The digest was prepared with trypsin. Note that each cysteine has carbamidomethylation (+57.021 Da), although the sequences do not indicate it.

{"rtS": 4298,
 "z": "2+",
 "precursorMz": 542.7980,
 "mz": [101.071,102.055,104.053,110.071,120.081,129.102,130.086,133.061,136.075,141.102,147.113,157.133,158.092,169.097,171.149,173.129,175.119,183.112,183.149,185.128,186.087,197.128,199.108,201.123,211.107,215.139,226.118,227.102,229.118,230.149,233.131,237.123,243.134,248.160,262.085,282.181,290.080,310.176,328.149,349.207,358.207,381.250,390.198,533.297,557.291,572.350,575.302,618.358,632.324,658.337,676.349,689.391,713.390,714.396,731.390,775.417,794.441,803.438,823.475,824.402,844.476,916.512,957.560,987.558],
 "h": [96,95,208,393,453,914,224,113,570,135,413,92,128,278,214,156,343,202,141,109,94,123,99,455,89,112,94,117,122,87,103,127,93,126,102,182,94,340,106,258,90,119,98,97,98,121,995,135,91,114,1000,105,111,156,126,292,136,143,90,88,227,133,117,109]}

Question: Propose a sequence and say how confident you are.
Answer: [-17.0265]-QVVVTPETTK
Conf.: very high

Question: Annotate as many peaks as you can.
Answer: {"147.113": "y(1)", "248.160": "y(2)", "349.207": "y(3)", "575.302": "y(5)", "676.349": "y(6)", "775.417": "y(7)", "211.107": "b(2)", "310.176": "b(3)", "129.102": "y(1)-H2O", "130.086": "y(1)-NH3", "230.149": "y(2)-H2O", "557.291": "y(5)-H2O", "658.337": "y(6)-H2O", "183.112": "a(2)", "282.181": "a(3)", "328.149": "internal TPE", "101.071": "imm Q", "102.055": "imm E"}

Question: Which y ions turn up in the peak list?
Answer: y1, y2, y3, y5, y6 and y7.

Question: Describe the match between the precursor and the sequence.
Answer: Calculation gives m/z 542.7979, hence an error of +0.2 ppm.